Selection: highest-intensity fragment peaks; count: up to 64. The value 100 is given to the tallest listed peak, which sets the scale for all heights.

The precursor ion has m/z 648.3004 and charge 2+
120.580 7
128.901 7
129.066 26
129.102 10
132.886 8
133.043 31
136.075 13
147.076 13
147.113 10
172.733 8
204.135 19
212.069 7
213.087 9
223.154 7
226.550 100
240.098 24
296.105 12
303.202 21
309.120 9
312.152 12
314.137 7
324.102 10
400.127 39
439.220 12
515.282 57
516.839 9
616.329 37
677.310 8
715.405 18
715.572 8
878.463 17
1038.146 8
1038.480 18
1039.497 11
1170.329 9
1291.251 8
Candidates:
1. EQC(+57.02)YVTPDVGK, secure, 99%
Modified residues: carbamidomethylation on C3 | Molecular formula: C55H86N14O20S | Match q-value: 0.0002 | Precursor neutral mass: 1294.586 Da | Order taken from the database: E1-Q2, P7-D8
Ions assigned: [(129.10, "y1-H2O"), (133.04, "imm C(cam)"), (136.08, "imm Y"), (147.11, "y1"), (204.14, "y2"), (213.09, "int PD"), (240.10, "b2-H2O"), (296.11, "int C(+57.02)Y-CO"), (303.20, "y3"), (312.15, "int PDV"), (314.14, "int TPD"), (324.10, "int C(+57.02)Y"), (400.13, "b3-H2O"), (515.28, "y5"), (616.33, "y6"), (715.41, "y7"), (878.46, "y8"), (1038.48, "y9")]

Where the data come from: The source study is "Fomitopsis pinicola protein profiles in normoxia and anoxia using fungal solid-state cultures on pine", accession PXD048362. Derived from Fomitopsis pinicola. The digestion used trypsin. These spectra were measured on Orbitrap Exploris 480.